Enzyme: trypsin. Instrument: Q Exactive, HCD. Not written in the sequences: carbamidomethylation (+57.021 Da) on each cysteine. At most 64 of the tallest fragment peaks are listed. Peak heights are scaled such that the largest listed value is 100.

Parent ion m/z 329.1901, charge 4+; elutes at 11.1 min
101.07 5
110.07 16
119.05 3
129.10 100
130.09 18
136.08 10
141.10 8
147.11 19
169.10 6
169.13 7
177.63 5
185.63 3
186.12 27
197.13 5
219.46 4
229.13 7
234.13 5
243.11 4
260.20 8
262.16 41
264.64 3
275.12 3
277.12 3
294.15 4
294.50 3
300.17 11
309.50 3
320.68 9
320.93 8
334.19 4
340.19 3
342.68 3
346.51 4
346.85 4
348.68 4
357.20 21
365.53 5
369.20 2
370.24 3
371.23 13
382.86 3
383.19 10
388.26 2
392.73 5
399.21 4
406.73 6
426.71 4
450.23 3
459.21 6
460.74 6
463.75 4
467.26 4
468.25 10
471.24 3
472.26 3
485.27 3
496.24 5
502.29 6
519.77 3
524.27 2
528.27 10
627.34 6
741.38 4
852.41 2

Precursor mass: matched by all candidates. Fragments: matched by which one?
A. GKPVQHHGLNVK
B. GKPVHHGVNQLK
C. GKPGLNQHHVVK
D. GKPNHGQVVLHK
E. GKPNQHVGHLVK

Result: B, GKPVHHGVNQLK.

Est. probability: 99%
Assignments:
- 101.07: immonium Q
- 110.07: immonium H
- 129.10: y1-H2O+
- 130.09: y1-NH3+
- 147.11: y1+
- 169.10: b2-NH3+
- 186.12: b2+
- 219.46: b6+++
- 260.20: y2+
- 309.50: b9+++
- 334.19: internal-PVH
- 348.68: b7-NH3++
- 357.20: b7++
- 370.24: y3-H2O+
- 371.23: y3-NH3+
- 388.26: y3+
- 406.73: b8++
- 463.75: b9++
- 471.24: internal-PVHH
- 485.27: y4-NH3+
- 502.29: y4+
- 528.27: internal-PVHHG
- 627.34: internal-PVHHGV